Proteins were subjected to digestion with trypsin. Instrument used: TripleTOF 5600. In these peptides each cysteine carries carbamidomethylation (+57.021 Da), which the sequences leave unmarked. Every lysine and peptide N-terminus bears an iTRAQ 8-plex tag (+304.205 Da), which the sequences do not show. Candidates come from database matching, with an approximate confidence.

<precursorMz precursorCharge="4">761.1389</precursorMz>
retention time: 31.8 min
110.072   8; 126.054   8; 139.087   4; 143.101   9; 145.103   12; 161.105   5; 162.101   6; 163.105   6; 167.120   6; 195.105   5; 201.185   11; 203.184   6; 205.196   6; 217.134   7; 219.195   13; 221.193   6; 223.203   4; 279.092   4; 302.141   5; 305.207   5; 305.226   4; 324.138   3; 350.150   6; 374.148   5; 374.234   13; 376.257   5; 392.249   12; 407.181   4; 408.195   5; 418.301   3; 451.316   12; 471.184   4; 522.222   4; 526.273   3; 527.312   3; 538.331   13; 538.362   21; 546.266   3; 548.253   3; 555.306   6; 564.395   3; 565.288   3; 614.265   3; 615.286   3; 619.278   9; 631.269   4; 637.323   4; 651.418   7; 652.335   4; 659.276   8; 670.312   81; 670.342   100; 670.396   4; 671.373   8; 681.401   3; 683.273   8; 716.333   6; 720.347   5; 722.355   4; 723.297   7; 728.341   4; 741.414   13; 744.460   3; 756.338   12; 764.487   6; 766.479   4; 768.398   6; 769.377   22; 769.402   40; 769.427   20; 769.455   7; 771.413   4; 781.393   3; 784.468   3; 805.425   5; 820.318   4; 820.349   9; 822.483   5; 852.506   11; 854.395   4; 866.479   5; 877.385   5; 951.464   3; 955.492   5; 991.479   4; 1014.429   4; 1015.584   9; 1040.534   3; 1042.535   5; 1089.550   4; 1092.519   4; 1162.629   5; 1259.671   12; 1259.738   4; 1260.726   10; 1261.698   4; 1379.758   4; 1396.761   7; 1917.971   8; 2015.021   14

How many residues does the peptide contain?
Its length is 21 residues.

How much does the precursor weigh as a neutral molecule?
3040.526 Da, from (m/z − 1.00728) × 4.

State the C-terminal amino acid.
K (lysine).

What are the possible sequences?
* SYDVPPPPM(+15.99)EPDHPFYSNISK [98%]

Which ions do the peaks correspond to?
110.072 immonium H, 374.234 y4-H2O++, 392.249 b1, 451.316 y1, 527.312 a2, 555.306 b2, 652.335 b3-H2O, 670.342 b3, 683.273 int(PPM(+15.99)EPD), 769.402 b4, 852.506 y5, 991.479 y14++, 1015.584 y6, 1042.535 b7-H2O, 1162.629 y7, 1259.671 y8, 1396.761 y9, 2015.021 y15-CH4SO

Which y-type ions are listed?
y1, y5, y6, y7, y8, y9 and y14.